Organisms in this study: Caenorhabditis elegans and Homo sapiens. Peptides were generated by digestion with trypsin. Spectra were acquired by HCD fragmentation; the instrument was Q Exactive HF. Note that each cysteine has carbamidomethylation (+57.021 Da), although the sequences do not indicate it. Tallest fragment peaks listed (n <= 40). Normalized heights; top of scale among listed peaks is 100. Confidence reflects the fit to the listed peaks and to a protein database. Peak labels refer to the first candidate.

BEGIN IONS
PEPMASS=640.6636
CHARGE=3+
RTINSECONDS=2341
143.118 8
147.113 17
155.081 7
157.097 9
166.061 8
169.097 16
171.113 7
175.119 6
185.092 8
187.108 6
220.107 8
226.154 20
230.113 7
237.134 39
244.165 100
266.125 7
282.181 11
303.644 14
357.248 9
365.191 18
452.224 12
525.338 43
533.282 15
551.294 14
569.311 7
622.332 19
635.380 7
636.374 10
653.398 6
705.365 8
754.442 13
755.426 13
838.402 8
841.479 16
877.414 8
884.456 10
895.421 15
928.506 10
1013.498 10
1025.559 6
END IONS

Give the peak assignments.
147.113 -> y1 +K, 244.165 -> y2 +P, 357.248 -> y3 +L, 525.338 -> y5 +PA, 653.398 -> y6 +Q, 754.442 -> y7 +T, 841.479 -> y8 +S, 928.506 -> y9 +S, 1025.559 -> y10 +P, 237.134 -> b2 +VH, 365.191 -> b3 +Q, 452.224 -> b4 +S, 551.294 -> b5 +V, 622.332 -> b6 +A, 838.402 -> b8 +TD, 895.421 -> b9 +G, 226.154 -> y2-H2O, 636.374 -> y6-NH3, 533.282 -> b5-H2O, 705.365 -> b7-H2O, 877.414 -> b9-H2O, 143.118 -> int. VA-CO, 155.081 -> int. GP, 157.097 -> int. PS-CO, 169.097 -> int. PA, 171.113 -> int. VA, 185.092 -> int. PS, 187.108 -> int. SV, 230.113 -> int. TQ, 266.125 -> int. HQ, 282.181 -> int. PAL

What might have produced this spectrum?
VHQSVATDGPSSTQPALPK
Assignment confidence: confident